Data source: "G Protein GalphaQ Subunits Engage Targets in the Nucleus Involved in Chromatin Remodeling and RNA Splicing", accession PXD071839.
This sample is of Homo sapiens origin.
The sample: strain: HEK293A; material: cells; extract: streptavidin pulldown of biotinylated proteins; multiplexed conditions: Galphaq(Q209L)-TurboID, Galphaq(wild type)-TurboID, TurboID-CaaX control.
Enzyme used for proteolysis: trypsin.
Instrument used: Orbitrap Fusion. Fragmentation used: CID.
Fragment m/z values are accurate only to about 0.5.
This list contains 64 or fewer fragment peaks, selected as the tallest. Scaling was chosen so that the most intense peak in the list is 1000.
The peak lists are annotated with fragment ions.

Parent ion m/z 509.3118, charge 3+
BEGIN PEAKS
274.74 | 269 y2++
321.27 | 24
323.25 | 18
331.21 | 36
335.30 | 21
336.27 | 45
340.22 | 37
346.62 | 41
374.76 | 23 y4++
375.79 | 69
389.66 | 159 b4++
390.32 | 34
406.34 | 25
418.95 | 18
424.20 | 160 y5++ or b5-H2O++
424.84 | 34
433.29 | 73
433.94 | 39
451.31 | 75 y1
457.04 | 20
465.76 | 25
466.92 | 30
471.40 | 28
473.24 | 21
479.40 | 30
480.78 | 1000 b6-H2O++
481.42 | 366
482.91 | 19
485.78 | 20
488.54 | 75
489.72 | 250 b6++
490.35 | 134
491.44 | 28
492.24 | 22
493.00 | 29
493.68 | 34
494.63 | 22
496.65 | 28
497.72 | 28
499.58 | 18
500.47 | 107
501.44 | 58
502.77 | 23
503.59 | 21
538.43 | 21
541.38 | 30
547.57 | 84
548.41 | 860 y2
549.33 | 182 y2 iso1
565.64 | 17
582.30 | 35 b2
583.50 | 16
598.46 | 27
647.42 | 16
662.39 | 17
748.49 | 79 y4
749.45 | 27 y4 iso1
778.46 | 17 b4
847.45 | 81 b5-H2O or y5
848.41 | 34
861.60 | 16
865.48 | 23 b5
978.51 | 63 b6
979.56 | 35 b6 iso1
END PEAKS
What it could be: {"[TMTpro]-YNPVSLPK[TMTpro]": 0.99}
Theoretical neutral mass: 1524.9161 Da; Mass error: -1.7 ppm; Bonds covered: 5 of 7; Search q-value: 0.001; Source protein: Ubiquitin carboxyl-terminal hydrolase CYLD (CYLD, Q9NQC7); Protein positions: 835-842; Organism: Homo sapiens; Neutral mass: 1524.914 Da; Stretches of unproven order: Y1-N2, P3-V4